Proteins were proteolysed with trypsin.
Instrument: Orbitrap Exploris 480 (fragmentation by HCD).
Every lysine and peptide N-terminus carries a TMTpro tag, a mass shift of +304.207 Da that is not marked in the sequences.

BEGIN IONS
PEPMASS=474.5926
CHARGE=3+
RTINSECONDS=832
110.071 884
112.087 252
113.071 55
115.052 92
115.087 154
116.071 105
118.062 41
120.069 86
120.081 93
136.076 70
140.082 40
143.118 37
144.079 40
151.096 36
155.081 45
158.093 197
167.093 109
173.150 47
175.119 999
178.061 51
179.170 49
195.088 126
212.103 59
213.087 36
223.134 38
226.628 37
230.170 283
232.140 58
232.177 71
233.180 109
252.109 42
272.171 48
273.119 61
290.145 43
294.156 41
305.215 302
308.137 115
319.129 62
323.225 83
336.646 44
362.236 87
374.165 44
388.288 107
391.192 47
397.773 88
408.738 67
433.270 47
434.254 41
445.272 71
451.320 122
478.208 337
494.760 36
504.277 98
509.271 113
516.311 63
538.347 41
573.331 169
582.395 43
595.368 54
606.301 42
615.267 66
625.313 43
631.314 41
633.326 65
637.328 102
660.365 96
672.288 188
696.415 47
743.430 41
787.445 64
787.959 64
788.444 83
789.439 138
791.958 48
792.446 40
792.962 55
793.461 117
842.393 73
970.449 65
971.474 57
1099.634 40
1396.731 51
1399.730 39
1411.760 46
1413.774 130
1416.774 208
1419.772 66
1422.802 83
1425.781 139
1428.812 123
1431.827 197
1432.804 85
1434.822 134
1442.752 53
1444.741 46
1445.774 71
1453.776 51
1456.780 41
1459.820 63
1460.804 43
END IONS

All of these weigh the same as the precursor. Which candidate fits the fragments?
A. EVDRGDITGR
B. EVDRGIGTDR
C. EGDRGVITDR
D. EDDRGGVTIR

C
b and y ion matches: 4 for A, 5 for B, 9 for C and 3 for D.

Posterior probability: 99%
Fragment assignments: y1 = 175.119; tag ion = 305.215; R-NH3 immonium = 112.087; y1-NH3 = 158.093; y4 = 504.277; y6 = 660.365; y7²⁺ = 408.738; y2-NH3 = 273.119; y9-NH3 = 971.474; y3 = 391.192; y3-NH3 = 374.165; y2 = 290.145; b3 = 606.301; b1 = 434.254; y9²⁺ = 494.760